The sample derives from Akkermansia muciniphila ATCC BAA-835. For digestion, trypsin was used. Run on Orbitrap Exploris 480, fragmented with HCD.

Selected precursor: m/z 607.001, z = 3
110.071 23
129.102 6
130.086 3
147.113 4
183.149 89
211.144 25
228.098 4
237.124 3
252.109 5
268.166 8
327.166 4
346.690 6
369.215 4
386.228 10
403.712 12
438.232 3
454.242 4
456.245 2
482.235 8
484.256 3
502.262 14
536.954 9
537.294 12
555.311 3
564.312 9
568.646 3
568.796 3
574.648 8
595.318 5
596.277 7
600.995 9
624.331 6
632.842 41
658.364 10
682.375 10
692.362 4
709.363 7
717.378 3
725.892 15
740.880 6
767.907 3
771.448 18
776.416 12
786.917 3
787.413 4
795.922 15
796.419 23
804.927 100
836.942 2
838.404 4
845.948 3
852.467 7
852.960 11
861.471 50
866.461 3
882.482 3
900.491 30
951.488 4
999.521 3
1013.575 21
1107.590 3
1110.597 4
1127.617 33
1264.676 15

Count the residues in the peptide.
18 amino acid residues.

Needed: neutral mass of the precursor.
Multiplying (m/z − 1.00728) by 3 gives a neutral mass of 1817.981 Da.

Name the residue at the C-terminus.
It is lysine (K).

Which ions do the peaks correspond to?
{"110.071": "H immonium", "129.102": "y1-18", "130.086": "y1-17", "147.113": "y1", "183.149": "a2", "211.144": "b2", "252.109": "int(HN)", "268.166": "b3", "346.690": "b7(2+)", "369.215": "b4", "386.228": "y8(2+)", "403.712": "b8(2+)", "438.232": "b5-18", "456.245": "b5", "484.256": "y6-18", "502.262": "y6", "536.954": "y16(3+)", "555.311": "b6", "564.312": "y11(2+)", "574.648": "y17(3+)", "600.995": "p-18(3+)", "624.331": "y12-17(2+)", "632.842": "y12(2+)", "658.364": "y7", "682.375": "y13(2+)", "717.378": "y14-17(2+)", "725.892": "y14(2+)", "767.907": "y15-17(2+)", "771.448": "y8", "776.416": "y15(2+)", "795.922": "y16-18(2+)", "796.419": "y16-17(2+)", "804.927": "y16(2+)", "836.942": "b17(2+)", "852.467": "y17-18(2+)", "852.960": "y17-17(2+)", "861.471": "y17(2+)", "882.482": "y9-18", "900.491": "y9", "1013.575": "y10", "1110.597": "y11-17", "1127.617": "y11", "1264.676": "y12"}

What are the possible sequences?
PLGTSVHNIEIRPGSGGK (99%)